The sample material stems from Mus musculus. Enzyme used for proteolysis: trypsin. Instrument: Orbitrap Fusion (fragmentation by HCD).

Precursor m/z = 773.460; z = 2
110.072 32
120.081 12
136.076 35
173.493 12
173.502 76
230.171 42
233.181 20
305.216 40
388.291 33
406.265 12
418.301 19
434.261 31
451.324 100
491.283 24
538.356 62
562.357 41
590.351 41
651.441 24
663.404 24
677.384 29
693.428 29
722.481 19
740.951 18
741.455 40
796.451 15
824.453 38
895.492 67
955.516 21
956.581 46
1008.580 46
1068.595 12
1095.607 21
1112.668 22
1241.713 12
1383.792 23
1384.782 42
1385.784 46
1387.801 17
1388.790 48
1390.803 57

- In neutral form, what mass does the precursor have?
  Result 1544.905 Da; calc: (m/z − 1.00728) × 2.

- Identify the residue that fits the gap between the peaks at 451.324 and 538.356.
  Delta = 87.032; match: serine (S) (residue mass 87.032).

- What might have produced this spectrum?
  (+304.21)-EGVSFAISK(+304.21)
Match probability: 0.99
Other candidates: none found

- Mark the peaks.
  - 451.324: y1
- 538.356: y2
- 651.441: y3
- 722.481: y4
- 956.581: y6
- 1112.668: y8
- 434.261: b1
- 491.283: b2
- 590.351: b3
- 677.384: b4
- 824.453: b5
- 895.492: b6
- 1008.580: b7
- 1095.607: b8
- 406.265: a1
- 562.357: a3
- 120.081: F immonium
- 305.216: whole tag

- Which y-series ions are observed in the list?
  y1, y2, y3, y4, y6 and y8.

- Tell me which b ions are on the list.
  b1, b2, b3, b4, b5, b6, b7 and b8.

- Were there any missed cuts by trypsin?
  The peptide contains none.